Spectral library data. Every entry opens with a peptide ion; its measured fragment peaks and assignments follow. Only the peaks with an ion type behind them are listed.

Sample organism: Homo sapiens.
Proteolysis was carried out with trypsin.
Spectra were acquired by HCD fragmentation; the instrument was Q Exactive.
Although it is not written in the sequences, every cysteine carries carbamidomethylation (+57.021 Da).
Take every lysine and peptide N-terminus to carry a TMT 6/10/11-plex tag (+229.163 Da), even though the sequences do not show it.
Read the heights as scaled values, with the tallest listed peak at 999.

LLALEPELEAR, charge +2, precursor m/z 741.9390
158.092 (Intensität 95) y1-NH3+
175.119 (Intensität 336) y1+
199.107 (Intensität 50) internal-EP-CO
227.102 (Intensität 238) internal-EP
229.129 (Intensität 52) y2-NH3+
230.170 (Intensität 999) whole tag
243.134 (Intensität 38) internal-LE
246.156 (Intensität 628) y2+
315.259 (Intensität 446) a1+
340.186 (Intensität 119) internal-LEP
343.254 (Intensität 770) b1+
358.170 (Intensität 29) y3-NH3+
428.342 (Intensität 38) a2+
456.338 (Intensität 474) b2+
469.230 (Intensität 117) internal-LEPE
488.283 (Intensität 256) y4+
527.375 (Intensität 610) b3+
540.266 (Intensität 39) internal-PELEA
612.465 (Intensität 46) a4+
640.460 (Intensität 345) b4+
697.350 (Intensität 120) y6-NH3+
714.378 (Intensität 864) y6+
769.502 (Intensität 662) b5+
843.420 (Intensität 123) y7+
956.502 (Intensität 111) y8+
995.596 (Intensität 164) b7+
1027.540 (Intensität 387) y9+
1140.623 (Intensität 429) y10+
1237.732 (Intensität 43) b9+
P(correct): 99%